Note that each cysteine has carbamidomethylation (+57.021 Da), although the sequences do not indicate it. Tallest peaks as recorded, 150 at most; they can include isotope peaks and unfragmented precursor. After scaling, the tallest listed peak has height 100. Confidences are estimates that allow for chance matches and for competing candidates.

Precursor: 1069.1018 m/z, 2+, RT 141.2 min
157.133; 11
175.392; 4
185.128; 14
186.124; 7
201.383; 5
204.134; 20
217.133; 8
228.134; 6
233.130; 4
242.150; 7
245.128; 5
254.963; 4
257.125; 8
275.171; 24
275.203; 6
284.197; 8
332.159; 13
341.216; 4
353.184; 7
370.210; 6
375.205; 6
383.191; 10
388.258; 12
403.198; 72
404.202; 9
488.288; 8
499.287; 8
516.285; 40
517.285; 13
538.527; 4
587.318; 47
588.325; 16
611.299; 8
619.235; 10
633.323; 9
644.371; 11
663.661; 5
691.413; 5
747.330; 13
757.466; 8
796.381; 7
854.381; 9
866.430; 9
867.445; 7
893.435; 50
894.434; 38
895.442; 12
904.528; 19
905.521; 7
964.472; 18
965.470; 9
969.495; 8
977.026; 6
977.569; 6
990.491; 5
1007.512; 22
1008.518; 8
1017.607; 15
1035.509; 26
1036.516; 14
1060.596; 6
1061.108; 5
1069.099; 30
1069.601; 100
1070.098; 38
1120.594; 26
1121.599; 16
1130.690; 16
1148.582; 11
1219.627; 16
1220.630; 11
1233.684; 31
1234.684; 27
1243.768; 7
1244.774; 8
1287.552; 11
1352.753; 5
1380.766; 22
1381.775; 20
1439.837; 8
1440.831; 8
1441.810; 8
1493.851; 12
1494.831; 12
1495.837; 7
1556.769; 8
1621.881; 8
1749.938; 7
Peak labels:
204.13	y_2
275.17	y_3
388.26	y_4
644.37	y_6
757.47	y_7
904.53	y_8
1017.61	y_9
1130.69	y_10
1243.77	y_11
977.03	y_17++
185.13	b_2
284.20	b_3
1007.51	b_9
1120.59	b_10
1233.68	b_11
1380.77	b_12
1493.85	b_13
1621.88	b_14
1749.94	b_15
186.12	y_2-H2O
499.29	y_5-NH3
990.49	b_9-NH3
157.13	a_2
1352.75	a_12
1060.60	parent-NH3++
1069.10	parent++
242.15	internal LAG
341.22	internal LVQ
370.21	internal LQQ
1008.52	b_9 13C
1121.60	b_10 13C
1234.68	b_11 13C
1244.77	y_11 13C
1381.78	b_12 13C
Assignment: ALVQTEDHLLLFLQQLAGK (0.99)
Modifications: none
Explained intensity: 36%
Source protein: ER membrane protein complex subunit 1 (EMC1, Q8N766)
Taxon: Homo sapiens
Order taken from the database: A1-L2, Q4-H8, G18-K19

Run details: The origin of the sample is Homo sapiens. Experimental condition: material: retinal pigment epithelium, organelle-enriched fraction; clinical group: early AMD (Minnesota Grading System stage 2). Protease for the digest: trypsin. Instrument: Orbitrap Fusion Lumos.